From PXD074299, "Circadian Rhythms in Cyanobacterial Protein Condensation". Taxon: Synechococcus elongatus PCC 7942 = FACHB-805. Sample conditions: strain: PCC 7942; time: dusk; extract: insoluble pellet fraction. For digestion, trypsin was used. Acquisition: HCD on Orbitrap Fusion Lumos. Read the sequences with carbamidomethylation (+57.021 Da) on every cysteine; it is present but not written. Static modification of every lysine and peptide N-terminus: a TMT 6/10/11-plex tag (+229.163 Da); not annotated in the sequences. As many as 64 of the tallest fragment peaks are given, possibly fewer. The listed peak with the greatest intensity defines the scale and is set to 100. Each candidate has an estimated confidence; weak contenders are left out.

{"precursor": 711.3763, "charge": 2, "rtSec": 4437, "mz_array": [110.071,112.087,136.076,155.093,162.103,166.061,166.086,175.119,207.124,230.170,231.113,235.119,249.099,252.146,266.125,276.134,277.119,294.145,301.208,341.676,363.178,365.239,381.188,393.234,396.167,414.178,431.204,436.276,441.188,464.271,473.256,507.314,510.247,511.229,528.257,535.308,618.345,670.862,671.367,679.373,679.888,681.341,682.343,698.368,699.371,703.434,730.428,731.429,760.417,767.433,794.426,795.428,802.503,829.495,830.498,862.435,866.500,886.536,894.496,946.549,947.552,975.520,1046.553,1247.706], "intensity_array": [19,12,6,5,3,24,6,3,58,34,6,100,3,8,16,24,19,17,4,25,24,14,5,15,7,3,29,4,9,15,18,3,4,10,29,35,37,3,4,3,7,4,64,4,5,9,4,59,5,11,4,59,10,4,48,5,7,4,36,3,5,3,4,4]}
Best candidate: YAAM[Oxidation]LVPHQF (confidence 99%)
PTMs: oxidation on M4
Formula: C64[13C]4H101N14[15N]O16S
Share of listed intensity explained: 61%
Cleavages seen: 9 of 9
Organism: Synechococcus elongatus
Neutral mass: 1420.738 Da
Termini: one end was not made by the enzyme
Residues whose order the peaks leave open: none
Annotation:
| m/z | ion |
|---|---|
| 166.086 | y1 |
| 294.145 | y2 |
| 431.204 | y3 |
| 528.257 | y4 |
| 393.234 | b1 |
| 464.271 | b2 |
| 535.308 | b3 |
| 682.343 | b4 |
| 795.428 | b5 |
| 894.496 | b6 |
| 276.134 | y2-H2O |
| 277.119 | y2-NH3 |
| 414.178 | y3-NH3 |
| 510.247 | y4-H2O |
| 511.229 | y4-NH3 |
| 618.345 | b4-CH4SO |
| 731.429 | b5-CH4SO |
| 830.498 | b6-CH4SO |
| 365.239 | a1 |
| 436.276 | a2 |
| 507.314 | a3 |
| 767.433 | a5 |
| 866.500 | a6 |
| 679.373 | parent-CH4SO^2 |
| 363.178 | internal PHQ |
| 110.071 | imm. H |
| 136.076 | imm. Y |
| 230.170 | cleaved tag |